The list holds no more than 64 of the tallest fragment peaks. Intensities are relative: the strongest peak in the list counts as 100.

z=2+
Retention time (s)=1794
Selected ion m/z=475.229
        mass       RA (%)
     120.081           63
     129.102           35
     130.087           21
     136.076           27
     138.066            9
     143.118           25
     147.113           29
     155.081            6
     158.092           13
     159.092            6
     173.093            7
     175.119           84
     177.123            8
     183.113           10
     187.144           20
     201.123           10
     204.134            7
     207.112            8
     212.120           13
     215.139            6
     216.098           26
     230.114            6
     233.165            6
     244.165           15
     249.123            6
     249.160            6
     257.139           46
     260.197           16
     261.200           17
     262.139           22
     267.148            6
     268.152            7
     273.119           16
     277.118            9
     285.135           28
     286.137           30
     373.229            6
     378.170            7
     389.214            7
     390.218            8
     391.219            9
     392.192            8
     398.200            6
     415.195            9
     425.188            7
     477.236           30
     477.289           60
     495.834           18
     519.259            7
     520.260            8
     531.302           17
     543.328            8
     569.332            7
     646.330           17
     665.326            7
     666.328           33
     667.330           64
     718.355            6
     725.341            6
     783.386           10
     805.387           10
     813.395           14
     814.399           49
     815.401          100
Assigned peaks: 175.119 -> y1 | 389.214 -> y3 | 665.326 -> y5 | 285.135 -> b2 | 158.092 -> y1-NH3 | 273.119 -> y2-NH3 | 257.139 -> a2 | 120.081 -> immonium F
Top candidate: HFFEVDR - moderate, 75%

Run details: Digestion protease: trypsin. Note that the data were acquired on Q Exactive Plus with HCD fragmentation.